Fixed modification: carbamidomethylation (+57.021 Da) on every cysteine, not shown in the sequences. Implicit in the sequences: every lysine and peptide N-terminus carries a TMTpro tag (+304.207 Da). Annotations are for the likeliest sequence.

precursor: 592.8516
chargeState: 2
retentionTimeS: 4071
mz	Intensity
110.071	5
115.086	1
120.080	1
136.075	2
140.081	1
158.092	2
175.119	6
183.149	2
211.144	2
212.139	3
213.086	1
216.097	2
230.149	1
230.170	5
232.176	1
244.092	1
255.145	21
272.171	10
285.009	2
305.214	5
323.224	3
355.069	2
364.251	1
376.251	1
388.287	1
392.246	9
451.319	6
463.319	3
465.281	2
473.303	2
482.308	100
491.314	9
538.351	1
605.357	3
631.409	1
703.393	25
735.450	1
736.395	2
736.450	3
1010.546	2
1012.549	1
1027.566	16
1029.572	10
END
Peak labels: 175.119 is y1 | 272.171 is y2 | 482.308 is y4 | 392.246 is b1 | 491.314 is b2 | 703.393 is b4 | 158.092 is y1-NH3 | 255.145 is y2-NH3 | 465.281 is y4-NH3 | 473.303 is b2-H2O | 364.251 is a1 | 463.319 is a2 | 183.149 is int PL-CO | 211.144 is int PL | 213.086 is int PD | 305.214 is tag ion
Assignment: SVPDPLPR
P(correct): 99%
Could also be: n/a
Chemical formula: C47[13C]7H90N12[15N]2O15
Calculated monoisotopic mass: 1183.6886 Da
Backbone bonds with an ion: 5 of 7
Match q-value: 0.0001
Species: Mus musculus
Residues whose order the peaks leave open: P3-D4, P5-L6

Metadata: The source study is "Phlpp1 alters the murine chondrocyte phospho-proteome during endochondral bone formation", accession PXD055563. Source species: Mus musculus. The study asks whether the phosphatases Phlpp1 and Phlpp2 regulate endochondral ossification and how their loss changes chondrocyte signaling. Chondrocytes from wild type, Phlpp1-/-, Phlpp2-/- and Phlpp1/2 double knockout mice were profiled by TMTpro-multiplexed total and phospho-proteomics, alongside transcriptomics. Recorded for this sample: material: chondrocytes; extract: total protein (unenriched); fraction: 12. Proteolysis: trypsin. Spectrometer: Orbitrap Fusion Lumos.